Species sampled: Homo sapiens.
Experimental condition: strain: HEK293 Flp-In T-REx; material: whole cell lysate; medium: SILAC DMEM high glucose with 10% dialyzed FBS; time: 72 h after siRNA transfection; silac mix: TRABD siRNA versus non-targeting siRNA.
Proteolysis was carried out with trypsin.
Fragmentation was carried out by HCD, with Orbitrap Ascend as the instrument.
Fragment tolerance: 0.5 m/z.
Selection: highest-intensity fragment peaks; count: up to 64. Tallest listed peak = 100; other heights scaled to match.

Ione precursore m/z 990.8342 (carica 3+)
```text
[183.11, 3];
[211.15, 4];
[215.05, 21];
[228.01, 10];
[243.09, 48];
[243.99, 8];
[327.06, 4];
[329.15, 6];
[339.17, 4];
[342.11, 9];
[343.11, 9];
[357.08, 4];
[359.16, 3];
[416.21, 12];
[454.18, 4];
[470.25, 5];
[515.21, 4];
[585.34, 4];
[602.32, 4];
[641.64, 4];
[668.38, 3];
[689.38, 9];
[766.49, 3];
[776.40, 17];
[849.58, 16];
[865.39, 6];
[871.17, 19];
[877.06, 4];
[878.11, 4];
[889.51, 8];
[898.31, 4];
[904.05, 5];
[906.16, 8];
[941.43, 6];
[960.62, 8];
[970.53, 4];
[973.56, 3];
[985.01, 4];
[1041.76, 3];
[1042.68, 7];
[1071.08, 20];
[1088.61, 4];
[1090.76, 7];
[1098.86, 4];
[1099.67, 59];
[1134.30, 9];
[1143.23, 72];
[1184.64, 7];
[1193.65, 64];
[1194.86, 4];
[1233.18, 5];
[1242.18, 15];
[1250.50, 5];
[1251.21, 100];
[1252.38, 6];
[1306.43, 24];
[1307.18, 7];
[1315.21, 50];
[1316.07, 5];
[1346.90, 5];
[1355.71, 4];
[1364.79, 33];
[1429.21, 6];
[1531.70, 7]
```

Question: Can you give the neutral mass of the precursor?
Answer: 2969.481 Da, from (m/z − 1.00728) × 3.

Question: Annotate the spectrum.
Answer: 215.05 is a2+; 243.09 is b2+; 329.15 is y3+; 342.11 is b3+; 416.21 is y4+; 470.25 is b4+; 515.21 is y5+; 602.32 is y6+; 668.38 is b6-H2O+; 689.38 is y7+; 766.49 is y16++; 776.40 is y8+; 849.58 is y17++; 871.17 is y27-H2O+++; 889.51 is y9+; 906.16 is y18++; 941.43 is y19++; 960.62 is y10+; 970.53 is b10-H2O+; 1041.76 is b21++; 1042.68 is y21++; 1071.08 is y22++; 1088.61 is y11+; 1090.76 is y23-H2O++; 1099.67 is y23++; 1134.30 is y24-H2O++; 1143.23 is y24++; 1193.65 is y25++; 1242.18 is y26-H2O++; 1251.21 is y26++; 1306.43 is y27-H2O++; 1315.21 is y27++; 1355.71 is y28-H2O++; 1364.79 is y28++; 1429.21 is y29++; 1531.70 is y16+

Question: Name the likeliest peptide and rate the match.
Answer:
1. IEVQDTSGGTTALR[Label:13C(6)15N(4)]PSASTQALSSSVSSSK[Label:13C(6)15N(2)], 0.99

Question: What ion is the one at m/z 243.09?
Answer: At m/z 243.09: b2+, corresponding to the first 2 residues (IE), charge 1+.

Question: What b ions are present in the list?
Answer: b2, b3, b4 and b21.

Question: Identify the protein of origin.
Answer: DNA damage-binding protein 1 (DDB1, Q16531), residues 740 to 769.

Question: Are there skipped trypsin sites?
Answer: None were missed.